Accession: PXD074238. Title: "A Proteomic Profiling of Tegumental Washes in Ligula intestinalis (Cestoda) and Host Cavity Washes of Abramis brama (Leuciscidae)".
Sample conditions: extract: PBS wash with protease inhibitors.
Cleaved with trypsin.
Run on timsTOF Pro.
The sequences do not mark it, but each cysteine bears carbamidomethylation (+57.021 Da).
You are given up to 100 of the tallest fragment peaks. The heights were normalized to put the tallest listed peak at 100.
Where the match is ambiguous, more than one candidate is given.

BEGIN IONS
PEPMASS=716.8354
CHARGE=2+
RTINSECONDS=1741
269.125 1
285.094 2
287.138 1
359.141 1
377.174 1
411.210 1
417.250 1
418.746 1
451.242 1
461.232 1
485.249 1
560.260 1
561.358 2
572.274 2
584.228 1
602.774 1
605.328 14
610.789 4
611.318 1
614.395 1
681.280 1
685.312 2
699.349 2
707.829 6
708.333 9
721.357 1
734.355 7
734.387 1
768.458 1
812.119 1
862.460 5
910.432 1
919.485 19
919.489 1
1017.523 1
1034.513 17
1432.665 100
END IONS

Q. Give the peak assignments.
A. y3 +IER at 417.250 | y5 +ST at 605.328 | y6 +E at 734.355 | y7 +K at 862.460 | y8 +G at 919.485 | y9 +D at 1034.513 | y10^2+ +W at 610.789 | y2-NH3 at 287.138 | y8-H2O^2+ at 451.242 | parent-H2O^2+ at 707.829 | parent-NH3^2+ at 708.333 | parent at 1432.665

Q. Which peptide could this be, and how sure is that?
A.
1. (pyro)-QTWDGKESTIER - 0.99